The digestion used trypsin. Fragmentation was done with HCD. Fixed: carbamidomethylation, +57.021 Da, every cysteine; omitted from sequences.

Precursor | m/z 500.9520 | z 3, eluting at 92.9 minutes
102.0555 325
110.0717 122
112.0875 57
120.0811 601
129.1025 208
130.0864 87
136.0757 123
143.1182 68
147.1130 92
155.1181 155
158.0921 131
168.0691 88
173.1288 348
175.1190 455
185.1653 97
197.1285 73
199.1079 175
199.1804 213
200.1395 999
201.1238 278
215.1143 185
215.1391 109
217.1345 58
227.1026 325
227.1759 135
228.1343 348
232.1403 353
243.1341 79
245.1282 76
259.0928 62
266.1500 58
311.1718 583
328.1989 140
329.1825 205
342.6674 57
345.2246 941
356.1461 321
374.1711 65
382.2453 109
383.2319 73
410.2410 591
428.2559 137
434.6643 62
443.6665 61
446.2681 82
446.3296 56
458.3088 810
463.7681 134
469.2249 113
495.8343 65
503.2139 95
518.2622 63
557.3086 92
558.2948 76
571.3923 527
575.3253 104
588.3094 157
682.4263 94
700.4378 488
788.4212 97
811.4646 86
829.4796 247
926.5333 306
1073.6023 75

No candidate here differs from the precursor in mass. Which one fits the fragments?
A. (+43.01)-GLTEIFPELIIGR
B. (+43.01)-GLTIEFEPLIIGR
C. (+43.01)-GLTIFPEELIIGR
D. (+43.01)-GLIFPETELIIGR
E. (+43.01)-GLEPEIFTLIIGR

C, (+43.01)-GLTIFPEELIIGR.

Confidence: 99%
Peak labels:
175.1190,y1
232.1403,y2
345.2246,y3
458.3088,y4
571.3923,y5
700.4378,y6
829.4796,y7
926.5333,y8
463.7681,y8^2
1073.6023,y9
428.2559,b4
575.3253,b5
158.0921,y1-NH3
215.1143,y2-NH3
328.1989,y3-NH3
682.4263,y6-H2O
811.4646,y7-H2O
410.2410,b4-H2O
557.3086,b5-H2O
197.1285,internal LT-H2O
199.1079,internal PE-CO
199.1804,internal LI-CO
215.1391,internal LT
217.1345,internal FP-CO
227.1026,internal PE
227.1759,internal LI
243.1341,internal EL
245.1282,internal FP
259.0928,internal EE
356.1461,internal PEE
374.1711,internal FPE
503.2139,internal FPEE
102.0555,imm(E)
112.0875,imm(R-NH3)
120.0811,imm(F)